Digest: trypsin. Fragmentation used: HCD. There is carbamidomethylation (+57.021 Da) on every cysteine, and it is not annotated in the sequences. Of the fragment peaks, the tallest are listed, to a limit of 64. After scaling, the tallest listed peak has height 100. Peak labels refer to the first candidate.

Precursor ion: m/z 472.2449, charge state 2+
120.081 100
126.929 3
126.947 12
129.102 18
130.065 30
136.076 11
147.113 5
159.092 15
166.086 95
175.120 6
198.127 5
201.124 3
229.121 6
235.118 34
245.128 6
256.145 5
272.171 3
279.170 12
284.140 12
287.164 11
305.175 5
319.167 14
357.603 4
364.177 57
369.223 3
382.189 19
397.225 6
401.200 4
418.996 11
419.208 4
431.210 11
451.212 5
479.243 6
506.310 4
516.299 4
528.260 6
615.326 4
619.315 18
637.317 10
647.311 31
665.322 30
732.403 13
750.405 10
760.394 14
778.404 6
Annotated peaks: y1+ = 166.086; y2+ = 279.170; b2+ = 235.118; b3+ = 382.189; b4+ = 479.243; b5+ = 665.322; b6+ = 778.404; b3-H2O+ = 364.177; b5-H2O+ = 647.311; b6-H2O+ = 760.394; a6+ = 750.405; internal-PF = 245.128; internal-PW-CO = 256.145; internal-PW = 284.140; internal-PWL = 397.225; internal-FPW = 431.210; internal-PFPW = 528.260; imm. F = 120.081; imm. W = 159.092
What it could be:
- HPFPWLF: secure
Mass error: +0.0 ppm
Matched intensity: 69%
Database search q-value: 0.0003
Precursor neutral mass: 942.475 Da